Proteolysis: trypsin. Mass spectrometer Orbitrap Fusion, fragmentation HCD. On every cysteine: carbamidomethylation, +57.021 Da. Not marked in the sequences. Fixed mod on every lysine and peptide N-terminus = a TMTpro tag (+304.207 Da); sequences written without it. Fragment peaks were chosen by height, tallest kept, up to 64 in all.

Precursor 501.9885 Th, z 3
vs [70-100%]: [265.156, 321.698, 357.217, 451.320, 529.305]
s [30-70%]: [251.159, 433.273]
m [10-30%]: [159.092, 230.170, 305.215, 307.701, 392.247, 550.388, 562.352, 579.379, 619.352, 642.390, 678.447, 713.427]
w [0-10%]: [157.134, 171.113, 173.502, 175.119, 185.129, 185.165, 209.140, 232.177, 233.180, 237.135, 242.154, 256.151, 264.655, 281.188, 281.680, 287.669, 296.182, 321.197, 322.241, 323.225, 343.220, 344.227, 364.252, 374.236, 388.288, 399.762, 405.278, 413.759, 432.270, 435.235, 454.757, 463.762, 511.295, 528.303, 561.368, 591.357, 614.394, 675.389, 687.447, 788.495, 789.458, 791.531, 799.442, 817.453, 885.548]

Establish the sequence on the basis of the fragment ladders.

With a charge of 3+, the precursor at m/z 501.9885 amounts to 1502.944 Da as a neutral molecule.

y series, C-terminal end first, starting from the mass of water plus a proton (19.018):
y1 451.320: +432.302 = K(+304.21)
y2 579.379: +128.059 = Q
y3 678.447: +99.068 = V
y4 791.531: +113.084 = L/I
The whole peptide (MH+) lies 712.42 above the last y ion, matching residues left unassigned

b series, read from the N-terminus, starting from a proton (1.007):
b1 392.247: +391.240 = S with the terminal +304.21
b2 529.305: +137.058 = H
b3 642.390: +113.085 = L/I
b4 713.427: +71.037 = A

The matching sequence is SHLAIVQK, which has a calculated mass of 1502.943 Da. The masses do not tell L from I, so that choice is not read from the ladders.

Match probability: 99%
Fragment annotation:
157.134	internal-LA-CO
185.129	internal-LA
256.151	b2-H2O^2
265.156	b2^2
281.680	y2-NH3^2
305.215	tag ion
321.698	b3^2
357.217	b4^2
364.252	a1
392.247	b1
413.759	b5^2
451.320	y1
511.295	b2-H2O
529.305	b2
561.368	y2-H2O
562.352	y2-NH3
579.379	y2
614.394	a3
642.390	b3
678.447	y3
713.427	b4
791.531	y4